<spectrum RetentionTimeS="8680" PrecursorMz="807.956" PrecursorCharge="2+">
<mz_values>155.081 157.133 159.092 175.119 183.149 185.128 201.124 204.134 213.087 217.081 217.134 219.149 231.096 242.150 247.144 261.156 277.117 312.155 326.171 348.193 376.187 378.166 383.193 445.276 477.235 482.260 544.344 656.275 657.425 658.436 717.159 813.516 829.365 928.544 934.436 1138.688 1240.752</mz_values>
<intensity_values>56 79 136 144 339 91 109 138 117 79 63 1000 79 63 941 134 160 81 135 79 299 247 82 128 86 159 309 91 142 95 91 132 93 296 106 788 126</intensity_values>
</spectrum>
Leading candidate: VFETPIDGVIVALGGK, probability 0.99
PTMs: none; Molecular formula: C75H123N17O22; Calculated monoisotopic mass: 1613.9029 Da; Order taken from the database: V1-F2, P5-I6, G8-V9, A12-L13, G15-K16
Peak labels: 204.134: y2 | 261.156: y3 | 445.276: y5 | 544.344: y6 | 657.425: y7 | 813.516: y9 | 928.544: y10 | 1138.688: y12 | 247.144: b2 | 376.187: b3 | 477.235: b4 | 219.149: a2 | 348.193: a3 | 157.133: internal AL-CO | 185.128: internal AL | 213.087: internal ET-H2O | 231.096: internal ET | 242.150: internal ALG | 277.117: internal FE | 326.171: internal PID | 378.166: internal FET | 383.193: internal PIDG | 482.260: internal PIDGV

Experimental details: The sample: organism: Thalassiosira pseudonana; strain: CCMP1335; material: whole cells; treatment: cobalt added (no zinc); time: log phase; medium: EDTA-buffered trace metal seawater medium. Enzymatic digestion was performed using trypsin. The measurements were made on Q Exactive.